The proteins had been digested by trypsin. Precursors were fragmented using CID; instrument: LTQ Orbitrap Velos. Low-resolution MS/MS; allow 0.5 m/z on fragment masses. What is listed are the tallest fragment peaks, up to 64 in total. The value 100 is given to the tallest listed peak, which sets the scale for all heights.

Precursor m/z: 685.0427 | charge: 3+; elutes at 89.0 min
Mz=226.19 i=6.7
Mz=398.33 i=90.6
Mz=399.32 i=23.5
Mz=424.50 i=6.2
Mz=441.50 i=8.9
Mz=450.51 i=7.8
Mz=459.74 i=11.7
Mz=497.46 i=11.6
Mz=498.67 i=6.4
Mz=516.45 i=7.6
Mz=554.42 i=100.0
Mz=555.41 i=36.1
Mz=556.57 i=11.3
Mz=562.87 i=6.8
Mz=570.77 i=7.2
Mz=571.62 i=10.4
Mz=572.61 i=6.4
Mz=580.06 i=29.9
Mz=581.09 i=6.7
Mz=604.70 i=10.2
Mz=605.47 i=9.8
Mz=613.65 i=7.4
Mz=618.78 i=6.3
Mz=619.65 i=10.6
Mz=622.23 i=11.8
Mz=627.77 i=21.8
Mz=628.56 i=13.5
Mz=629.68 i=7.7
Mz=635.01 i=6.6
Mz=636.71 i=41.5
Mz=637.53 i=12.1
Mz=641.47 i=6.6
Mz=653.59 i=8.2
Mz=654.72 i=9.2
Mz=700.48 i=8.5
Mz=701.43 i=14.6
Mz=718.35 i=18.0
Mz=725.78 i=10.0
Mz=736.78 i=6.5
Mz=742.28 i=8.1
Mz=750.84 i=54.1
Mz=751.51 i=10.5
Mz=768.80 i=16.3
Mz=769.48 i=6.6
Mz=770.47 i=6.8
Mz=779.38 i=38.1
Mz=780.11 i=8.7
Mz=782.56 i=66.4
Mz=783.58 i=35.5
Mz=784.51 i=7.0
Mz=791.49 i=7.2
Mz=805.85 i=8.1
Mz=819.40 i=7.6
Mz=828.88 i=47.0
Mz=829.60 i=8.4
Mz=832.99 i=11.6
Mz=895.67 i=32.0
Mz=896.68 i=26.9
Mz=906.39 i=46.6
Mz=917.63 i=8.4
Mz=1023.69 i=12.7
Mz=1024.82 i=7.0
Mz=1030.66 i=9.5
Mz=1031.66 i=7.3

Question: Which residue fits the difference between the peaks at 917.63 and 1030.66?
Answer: For a gap of 113.03, the match is leucine or isoleucine (L/I), with residue mass 113.08.

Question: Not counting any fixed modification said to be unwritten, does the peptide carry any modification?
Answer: Yes, the peptide has oxidation on M3.

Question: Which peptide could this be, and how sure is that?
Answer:
- NQM[Oxidation]QSLKALQLVEGVPGPK | 0.99

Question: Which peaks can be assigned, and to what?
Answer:
ion	m/z
y6	554.42
y4	398.33
y8	782.56
b13(2+)	750.84
b15(2+)	828.88
y17(2+)	906.39
b11(2+)	636.71
b14(2+)	779.38
y6+i	555.41
y8+i	783.58
y9	895.67
b10(2+)	580.06
y4+i	399.32
b6	718.35
y15(2+)	768.80
b6-NH3	701.43
y10	1023.69
y16(2+)	832.99
y5	497.46
y12(2+) or y17(3+)	604.70
b9	1030.66
b6-H2O	700.48
b8	917.63
b9+i	1031.66
y10+i	1024.82

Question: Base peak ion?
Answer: The signal at m/z 554.42 is annotated y6: the last 6 residues (GVPGPK), charge 1+.

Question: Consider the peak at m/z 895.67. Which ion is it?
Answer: m/z 895.67 is identified as y9, representing the last 9 residues (LVEGVPGPK), charge 1+.